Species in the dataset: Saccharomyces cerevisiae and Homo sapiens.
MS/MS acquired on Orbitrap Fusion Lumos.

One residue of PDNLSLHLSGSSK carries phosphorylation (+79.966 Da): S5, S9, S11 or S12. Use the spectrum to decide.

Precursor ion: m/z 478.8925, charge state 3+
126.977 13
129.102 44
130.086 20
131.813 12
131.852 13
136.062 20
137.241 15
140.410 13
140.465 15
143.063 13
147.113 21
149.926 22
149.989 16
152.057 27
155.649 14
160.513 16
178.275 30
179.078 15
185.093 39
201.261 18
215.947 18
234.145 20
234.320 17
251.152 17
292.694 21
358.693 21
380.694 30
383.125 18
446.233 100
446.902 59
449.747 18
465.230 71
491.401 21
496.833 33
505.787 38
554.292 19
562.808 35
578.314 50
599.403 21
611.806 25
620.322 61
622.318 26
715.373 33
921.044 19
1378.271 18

S5 is the modified position, so the peptide reads PDNLS(ph)LHLSGSSK. S5, not S9, is consistent with y5 at 465.230, y6 at 578.314 and y7 at 715.373. Modification at S5 explains y5 at 465.230, y6 at 578.314 and y7 at 715.373; modification at S11 does not. The modification must be on S5, not on S12, to fit y5 at 465.230, y6 at 578.314 and y7 at 715.373.

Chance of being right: 99%
Fragment ions: 147.113 = y1; 234.145 = y2; 465.230 = y5; 578.314 = y6; 715.373 = y7; 129.102 = y1-H2O; 130.086 = y1-NH3; 505.787 = y10-H3PO4(2+); 562.808 = y11-H3PO4(2+); 620.322 = y12-H3PO4(2+); 622.318 = b6-H3PO4; 185.093 = a2; 446.233 = parent-H3PO4(3+); 251.152 = int. LH